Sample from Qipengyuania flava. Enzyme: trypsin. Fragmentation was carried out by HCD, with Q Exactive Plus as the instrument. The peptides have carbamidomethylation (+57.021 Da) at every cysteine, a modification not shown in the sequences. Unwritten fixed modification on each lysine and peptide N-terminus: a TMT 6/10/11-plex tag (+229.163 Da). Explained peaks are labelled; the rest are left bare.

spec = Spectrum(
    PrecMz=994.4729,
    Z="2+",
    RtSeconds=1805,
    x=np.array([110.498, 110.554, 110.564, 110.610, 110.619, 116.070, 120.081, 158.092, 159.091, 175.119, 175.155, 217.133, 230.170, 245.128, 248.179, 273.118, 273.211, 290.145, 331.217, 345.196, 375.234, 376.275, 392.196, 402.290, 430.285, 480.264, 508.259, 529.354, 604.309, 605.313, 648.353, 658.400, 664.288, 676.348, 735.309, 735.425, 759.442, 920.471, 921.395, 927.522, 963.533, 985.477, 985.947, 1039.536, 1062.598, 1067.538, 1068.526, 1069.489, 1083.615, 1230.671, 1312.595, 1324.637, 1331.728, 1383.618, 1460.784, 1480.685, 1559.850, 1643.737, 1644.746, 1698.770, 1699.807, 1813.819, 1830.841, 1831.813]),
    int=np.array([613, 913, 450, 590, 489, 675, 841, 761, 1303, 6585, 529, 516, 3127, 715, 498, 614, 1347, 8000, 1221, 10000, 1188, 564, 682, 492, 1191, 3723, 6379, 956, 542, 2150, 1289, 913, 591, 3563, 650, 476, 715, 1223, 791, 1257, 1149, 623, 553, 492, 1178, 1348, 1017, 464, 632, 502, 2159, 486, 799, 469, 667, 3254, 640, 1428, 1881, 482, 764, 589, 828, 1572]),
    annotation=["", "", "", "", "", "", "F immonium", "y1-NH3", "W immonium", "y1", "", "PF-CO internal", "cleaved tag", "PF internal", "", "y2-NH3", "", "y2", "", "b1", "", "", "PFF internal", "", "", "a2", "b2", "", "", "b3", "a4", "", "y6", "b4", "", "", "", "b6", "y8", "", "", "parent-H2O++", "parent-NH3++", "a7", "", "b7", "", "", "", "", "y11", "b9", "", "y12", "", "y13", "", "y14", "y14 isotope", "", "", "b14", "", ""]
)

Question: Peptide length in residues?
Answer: Residues: 15.

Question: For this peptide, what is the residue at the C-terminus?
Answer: Arginine, symbol R.

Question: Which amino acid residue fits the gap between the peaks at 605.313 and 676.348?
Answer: Gap of 71.035 observed, consistent with residue mass 71.037 for alanine (A).

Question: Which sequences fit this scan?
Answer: DYPAPFFWASTADDR (99%)
Probably co-isolated: TVVETFGVPLLGGDTVR (2+), giving 375.234 is y3, 430.285 is b2, 529.354 is b3, 658.400 is b4, 759.442 is b5, 927.522 is y9, 963.533 is b7, 1062.598 is b8, 1083.615 is y11, 1331.728 is y13